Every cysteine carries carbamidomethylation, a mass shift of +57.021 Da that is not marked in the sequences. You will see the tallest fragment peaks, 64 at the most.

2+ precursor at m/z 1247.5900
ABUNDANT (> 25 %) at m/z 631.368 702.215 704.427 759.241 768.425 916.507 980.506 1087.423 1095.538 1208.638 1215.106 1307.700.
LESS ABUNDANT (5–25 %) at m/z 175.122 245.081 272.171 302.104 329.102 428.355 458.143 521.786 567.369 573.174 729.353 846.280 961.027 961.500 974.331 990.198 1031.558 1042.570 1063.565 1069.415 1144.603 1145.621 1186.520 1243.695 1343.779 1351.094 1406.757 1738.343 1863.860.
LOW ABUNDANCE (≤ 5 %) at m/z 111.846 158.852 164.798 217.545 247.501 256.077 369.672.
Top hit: EEAEDEGSQLVVLDPDHPLM[+15.9949]VR
P(correct): 0.90
Modifications: oxidation on M20
Matched intensity: 50%
Bond coverage: 8 of 21
Source protein: Coiled-coil domain-containing protein 40 (CCDC40, Q4G0X9)
Neutral mass: 2493.165 Da
Fragment ions: 175.122 y1 +R; 631.368 y5; 768.425 y6 +H; 980.506 y8 +PD; 1095.538 y9 +D; 1208.638 y10 +L; 1307.700 y11 +V; 1406.757 y12 +V; 1863.860 b17; 567.369 y5-CH4SO; 704.427 y6-CH4SO; 916.507 y8-CH4SO; 1243.695 y11-CH4SO; 302.104 int DEG

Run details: The sample material stems from Homo sapiens. The method of fragmentation was HCD.